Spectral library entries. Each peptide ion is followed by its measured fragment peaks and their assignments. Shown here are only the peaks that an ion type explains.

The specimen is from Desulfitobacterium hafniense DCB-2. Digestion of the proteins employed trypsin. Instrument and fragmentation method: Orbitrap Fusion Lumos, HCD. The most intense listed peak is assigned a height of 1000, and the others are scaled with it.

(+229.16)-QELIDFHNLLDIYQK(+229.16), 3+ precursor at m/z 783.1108
110.07|486 imm(H)
120.08|109 imm(F)
136.08|22 imm(Y)
200.14|38 NL-CO internal
201.12|12 ID-CO internal
224.12|10 HN-CO internal
228.14|21 NL internal
229.12|33 ID internal
230.17|216 whole tag
252.11|95 HN internal
257.14|33 FH-CO internal
285.14|75 FH internal
330.24|27 a1
341.22|12 NLL internal
342.20|31 LID internal
358.23|76 b1
365.19|17 HNL internal
376.28|188 y1
399.18|58 FHN internal
400.16|15 DFH internal
456.25|19 NLLD internal
459.28|30 a2
486.33|18 y2-H2O
487.27|196 b2
487.31|37 y2-NH3
504.34|167 y2
512.26|12 FHNL internal
514.21|16 DFHN internal
547.80|10 b7-H2O++
556.80|146 b7++
572.36|35 a3
600.36|236 b3
604.82|18 b8-H2O++
613.82|258 b8++
667.40|291 y3
670.37|48 b9++
685.45|19 a4
713.44|126 b4
775.91|30 b11-NH3++
780.48|162 y4
811.45|13 b5-NH3
828.47|1000 b5
878.49|14 y5-NH3
895.51|233 y5
947.54|111 a6
975.54|551 b6
1008.60|146 y6
1084.60|14 a7
1112.60|22 b7
1121.68|68 y7
1218.70|16 y8-NH3
1235.72|47 y8
Match confidence: 0.99

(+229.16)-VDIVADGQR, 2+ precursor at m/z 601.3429
101.07|26 imm(Q)
112.09|33 imm(R-NH3)
157.11|18 y1-H2O
158.09|107 y1-NH3
171.11|17 VA internal
175.12|389 y1
186.09|72 GQ internal
187.07|29 AD internal
201.12|54 DI-CO internal
229.12|41 DI internal
230.17|503 whole tag
286.14|45 VAD internal
286.15|43 y2-NH3
301.25|136 a1
303.18|18 y2
328.19|32 DIV internal
329.24|107 b1
343.17|69 y3-NH3
360.20|1000 y3
372.15|19 ADGQ internal
399.23|26 DIVA internal
444.27|621 b2
458.20|47 y4-NH3
475.23|21 y4
529.36|59 a3
546.27|43 y5
557.35|319 b3
592.83|19 precursor-NH3++
628.43|44 a4
645.33|65 y6
656.42|276 b4
727.46|141 b5
758.42|299 y7
842.49|402 b6
856.42|19 y8-NH3
873.45|160 y8
899.51|64 b7
Match confidence: 0.99